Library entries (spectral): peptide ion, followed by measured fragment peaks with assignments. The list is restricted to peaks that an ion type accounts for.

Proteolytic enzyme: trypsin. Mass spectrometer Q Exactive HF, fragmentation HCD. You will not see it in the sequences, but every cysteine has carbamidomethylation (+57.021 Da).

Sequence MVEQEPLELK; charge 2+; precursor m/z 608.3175
101.071 6 imm Q
104.053 19 imm M
129.102 23 y1-H2O
130.086 5 y1-NH3
147.113 17 y1
203.121 100 a2
231.116 40 b2
260.197 17 y2
340.185 5 int EPL
355.162 22 int QEP
360.157 4 b3
389.240 5 y3
599.378 48 y5
728.420 16 y6
839.451 13 y7-NH3
856.474 15 y7
967.513 7 y8-H2O
985.520 49 y8
Confidence: 99%

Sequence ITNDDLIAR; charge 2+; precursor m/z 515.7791
175.119 27 y1
187.144 50 a2
197.128 5 b2-H2O
215.139 26 b2
216.097 4 int TN
246.156 8 y2
359.240 17 y3
472.325 24 y4
587.353 26 y5
702.383 23 y6
816.420 100 y7
917.468 63 y8
Confidence: 99%